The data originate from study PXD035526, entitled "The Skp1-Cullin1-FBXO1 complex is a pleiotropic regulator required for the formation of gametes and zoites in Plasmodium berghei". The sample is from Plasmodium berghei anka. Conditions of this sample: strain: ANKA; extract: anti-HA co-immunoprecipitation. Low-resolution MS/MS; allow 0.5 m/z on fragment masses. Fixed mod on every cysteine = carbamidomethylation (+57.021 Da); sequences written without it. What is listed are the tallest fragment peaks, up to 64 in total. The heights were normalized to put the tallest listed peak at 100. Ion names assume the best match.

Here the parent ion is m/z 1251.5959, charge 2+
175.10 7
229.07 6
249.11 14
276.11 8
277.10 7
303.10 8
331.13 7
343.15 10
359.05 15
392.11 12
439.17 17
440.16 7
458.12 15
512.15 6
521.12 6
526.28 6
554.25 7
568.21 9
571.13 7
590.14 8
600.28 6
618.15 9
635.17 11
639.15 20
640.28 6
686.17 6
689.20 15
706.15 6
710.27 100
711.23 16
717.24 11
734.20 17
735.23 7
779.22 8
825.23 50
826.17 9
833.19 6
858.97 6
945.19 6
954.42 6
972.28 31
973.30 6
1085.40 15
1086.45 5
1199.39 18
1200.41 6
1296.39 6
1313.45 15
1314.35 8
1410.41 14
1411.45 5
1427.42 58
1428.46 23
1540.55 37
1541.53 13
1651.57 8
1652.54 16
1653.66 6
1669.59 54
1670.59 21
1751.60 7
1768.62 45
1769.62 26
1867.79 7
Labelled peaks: y(1) 175.10, a(2) 249.11, y(2) 276.11, b(3) 392.11, y(3) 439.17, b(4) 521.12, y(4) 568.21, y(10)^2+ 600.28, b(5)-17 618.15, b(5) 635.17, y(5) 639.15, y(5) iso1 640.28, a(6) 706.15, y(6) 710.27, y(6) iso1 711.23, b(6)-17 717.24, b(6) 734.20, b(6) iso1 735.23, y(7) 825.23, y(7) iso1 826.17, b(7) 833.19, b(8)-17 945.19, y(8)-18 954.42, y(8) 972.28, y(8) iso1 973.30, y(9) 1085.40, y(9) iso1 1086.45, y(10) 1199.39, y(10) iso1 1200.41, y(11)-17 1296.39, y(11) 1313.45, y(11) iso1 1314.35, y(12)-17 1410.41, y(12)-17 iso1 1411.45, y(12) 1427.42, y(12) iso1 1428.46, y(13) 1540.55, y(13) iso1 1541.53, y(14)-18 1651.57, y(14)-17 1652.54, y(14)-17 iso1 1653.66, y(14) 1669.59, y(14) iso1 1670.59, y(15)-17 1751.60, y(15) 1768.62, y(15) iso1 1769.62, y(16) 1867.79
Sequence: YLDENVVEINNNLFN(deam)AAEYTR (secure)
Theoretical neutral mass: 2501.1710 Da
Cleavages seen: 18 of 20
Residues the ladder does not order: Y1-D3